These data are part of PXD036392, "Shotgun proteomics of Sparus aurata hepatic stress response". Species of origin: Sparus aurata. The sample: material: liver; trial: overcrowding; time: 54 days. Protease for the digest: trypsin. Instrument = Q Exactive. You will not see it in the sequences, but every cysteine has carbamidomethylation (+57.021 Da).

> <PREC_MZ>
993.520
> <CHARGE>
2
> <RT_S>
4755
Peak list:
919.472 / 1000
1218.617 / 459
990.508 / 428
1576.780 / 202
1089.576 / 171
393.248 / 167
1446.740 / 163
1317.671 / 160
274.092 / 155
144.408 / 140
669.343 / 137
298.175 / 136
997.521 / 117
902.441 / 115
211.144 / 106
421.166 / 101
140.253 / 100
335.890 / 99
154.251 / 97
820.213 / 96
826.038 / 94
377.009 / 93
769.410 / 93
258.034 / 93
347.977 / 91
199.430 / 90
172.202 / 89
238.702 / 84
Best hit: PLSIEEVEVAPPNAHEVR
Posterior probability: 0.90
PTMs: none
Molecular formula: C87H140N24O29
Calculated mass: 1985.0218 Da
Matched intensity: 59%
Backbone bonds with an ion: 8 of 17
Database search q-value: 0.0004
Stretches of unproven order: P1-L2, I4-E6, P11-A14, H15-R18
Labelled peaks:
* 211.144 = b2+
* 298.175 = b3+
* 393.248 = b4-H2O+
* 669.343 = b6+
* 902.441 = y8-NH3+
* 919.472 = y8+
* 990.508 = y9+
* 1089.576 = y10+
* 1218.617 = y11+
* 1446.740 = b14+